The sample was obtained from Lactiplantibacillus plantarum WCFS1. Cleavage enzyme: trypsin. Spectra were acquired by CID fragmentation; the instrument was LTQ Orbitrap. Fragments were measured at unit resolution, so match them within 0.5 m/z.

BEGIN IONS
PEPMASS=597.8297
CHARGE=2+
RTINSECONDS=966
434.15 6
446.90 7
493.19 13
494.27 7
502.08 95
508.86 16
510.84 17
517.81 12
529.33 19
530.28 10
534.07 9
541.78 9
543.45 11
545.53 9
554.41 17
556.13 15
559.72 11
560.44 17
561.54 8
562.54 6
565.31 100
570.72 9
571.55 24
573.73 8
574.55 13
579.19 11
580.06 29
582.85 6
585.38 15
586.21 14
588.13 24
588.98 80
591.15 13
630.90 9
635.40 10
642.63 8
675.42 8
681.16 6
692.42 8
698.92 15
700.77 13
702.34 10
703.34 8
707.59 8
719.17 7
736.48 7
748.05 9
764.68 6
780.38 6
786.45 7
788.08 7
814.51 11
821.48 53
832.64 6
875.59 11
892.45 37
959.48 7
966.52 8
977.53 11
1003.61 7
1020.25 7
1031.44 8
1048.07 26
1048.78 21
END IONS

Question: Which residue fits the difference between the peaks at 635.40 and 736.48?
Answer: The gap equals 101.08 and corresponds to threonine (T), which has a residue mass of 101.05.

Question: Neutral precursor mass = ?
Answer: 1193.645 Da = 2 × (m/z − 1.00728).

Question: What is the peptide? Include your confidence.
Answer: SSQANFTKLAK
Match probability: 0.99

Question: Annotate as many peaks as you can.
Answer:
  560.44 y_5
  707.59 y_6
  821.48 y_7
  892.45 y_8
  446.90 y_8^2
  510.84 y_9^2
  554.41 y_10^2
  635.40 b_6
  736.48 b_7
  977.53 b_9
  1003.61 y_9-NH3
  502.08 y_9-H2O^2
  719.17 b_7-NH3
  959.48 b_9-H2O
  1031.44 b_10-NH3
  588.98 p-H2O^2
  561.54 y_5 13C